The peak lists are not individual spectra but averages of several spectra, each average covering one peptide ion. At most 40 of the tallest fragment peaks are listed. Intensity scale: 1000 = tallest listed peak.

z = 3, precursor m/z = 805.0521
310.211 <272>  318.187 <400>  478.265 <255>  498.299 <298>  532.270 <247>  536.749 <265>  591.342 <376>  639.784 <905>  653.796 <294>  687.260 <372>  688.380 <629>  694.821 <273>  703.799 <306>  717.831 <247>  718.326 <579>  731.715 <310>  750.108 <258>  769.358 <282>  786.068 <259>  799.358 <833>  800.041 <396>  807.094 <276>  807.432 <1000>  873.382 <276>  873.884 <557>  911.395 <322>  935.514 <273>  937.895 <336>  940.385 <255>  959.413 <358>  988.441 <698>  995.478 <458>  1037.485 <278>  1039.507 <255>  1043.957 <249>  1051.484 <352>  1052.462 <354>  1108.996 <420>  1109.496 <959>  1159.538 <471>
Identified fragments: {"y19^2 isotope": 1109.496, "b11^2": 639.784, "b14^2": 799.358, "y15^2 isotope": 873.884, "y19^2": 1108.996, "y18^2": 1052.462, "y15^2": 873.382, "b3": 310.211, "y18-NH3^2": 1043.957, "b13^2": 717.831}
Candidates:
1. PVLETQGWDHDVGYEGLNVER [probable]
Modifications: none | Theoretical neutral mass: 2412.1346 Da | Explained intensity: 31% | Bond coverage: 6 of 20 | Order taken from the database: P1-V2, E4-Q6, G7-D11, V12-G13, E15-R21

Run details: Species: Zea mays. The peptide ions were fragmented by CID.